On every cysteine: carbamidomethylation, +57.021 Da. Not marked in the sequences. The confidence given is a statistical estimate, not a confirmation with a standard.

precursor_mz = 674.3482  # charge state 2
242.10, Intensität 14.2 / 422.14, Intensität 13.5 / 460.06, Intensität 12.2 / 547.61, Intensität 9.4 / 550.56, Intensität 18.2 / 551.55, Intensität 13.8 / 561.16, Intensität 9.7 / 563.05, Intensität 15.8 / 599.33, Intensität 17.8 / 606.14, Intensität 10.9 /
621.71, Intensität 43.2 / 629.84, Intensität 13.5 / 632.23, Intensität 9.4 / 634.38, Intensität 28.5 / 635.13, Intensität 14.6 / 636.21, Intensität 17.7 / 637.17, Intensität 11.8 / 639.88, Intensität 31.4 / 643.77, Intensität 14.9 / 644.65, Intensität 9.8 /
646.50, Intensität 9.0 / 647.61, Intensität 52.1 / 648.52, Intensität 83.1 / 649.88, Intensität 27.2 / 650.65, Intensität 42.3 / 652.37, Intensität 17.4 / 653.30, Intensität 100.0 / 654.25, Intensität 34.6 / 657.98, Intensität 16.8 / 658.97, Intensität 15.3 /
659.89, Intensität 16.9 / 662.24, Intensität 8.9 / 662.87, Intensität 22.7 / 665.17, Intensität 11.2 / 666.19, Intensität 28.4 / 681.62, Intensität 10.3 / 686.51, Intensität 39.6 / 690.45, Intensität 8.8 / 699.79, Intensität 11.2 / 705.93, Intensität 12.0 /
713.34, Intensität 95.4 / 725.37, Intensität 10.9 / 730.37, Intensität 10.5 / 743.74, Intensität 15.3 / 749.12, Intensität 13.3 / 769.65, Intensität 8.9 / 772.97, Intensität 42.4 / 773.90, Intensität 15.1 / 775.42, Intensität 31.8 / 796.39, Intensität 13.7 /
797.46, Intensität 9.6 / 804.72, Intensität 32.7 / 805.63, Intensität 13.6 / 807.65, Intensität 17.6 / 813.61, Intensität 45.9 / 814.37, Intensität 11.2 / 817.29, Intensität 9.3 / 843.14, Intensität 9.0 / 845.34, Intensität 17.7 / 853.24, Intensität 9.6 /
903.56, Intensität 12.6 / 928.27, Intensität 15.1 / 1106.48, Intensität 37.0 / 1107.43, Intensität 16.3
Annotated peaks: -
ID: no peptide assigned

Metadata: Protein cleavage by trypsin. Method used for fragmentation: CID. Fragment m/z values are accurate only to about 0.5.